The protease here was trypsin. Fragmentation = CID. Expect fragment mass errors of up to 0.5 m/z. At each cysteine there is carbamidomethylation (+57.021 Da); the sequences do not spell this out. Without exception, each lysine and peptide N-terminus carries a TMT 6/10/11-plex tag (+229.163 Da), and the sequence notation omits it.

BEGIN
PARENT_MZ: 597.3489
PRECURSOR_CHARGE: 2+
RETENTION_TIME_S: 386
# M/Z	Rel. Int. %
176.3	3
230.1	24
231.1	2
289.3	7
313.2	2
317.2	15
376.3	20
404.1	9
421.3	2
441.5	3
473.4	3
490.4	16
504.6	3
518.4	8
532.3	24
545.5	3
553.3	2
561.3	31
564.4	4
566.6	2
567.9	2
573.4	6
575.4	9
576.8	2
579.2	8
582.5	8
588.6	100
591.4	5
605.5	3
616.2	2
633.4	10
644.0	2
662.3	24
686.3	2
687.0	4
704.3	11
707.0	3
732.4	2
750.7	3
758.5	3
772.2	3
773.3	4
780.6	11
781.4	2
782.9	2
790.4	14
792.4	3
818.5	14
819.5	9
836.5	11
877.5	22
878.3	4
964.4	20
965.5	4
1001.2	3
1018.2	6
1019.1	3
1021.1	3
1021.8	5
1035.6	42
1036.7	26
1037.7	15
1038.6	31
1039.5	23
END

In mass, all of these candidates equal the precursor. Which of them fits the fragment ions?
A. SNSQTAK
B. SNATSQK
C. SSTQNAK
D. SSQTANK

D fits best.

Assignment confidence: firm
Labelled peaks: a1 = 289.3, b1 = 317.2, y1 = 376.3, b2 = 404.1, y2 = 490.4, b3 = 532.3, y3 = 561.3, prec-H2O^2+ = 588.6, b4 = 633.4, y4 = 662.3, b5-H2O = 686.3, b5 = 704.3, y5-NH3 = 773.3, y5 = 790.4, b6 = 818.5, b6 isotope = 819.5, y6 = 877.5, y6 isotope = 878.3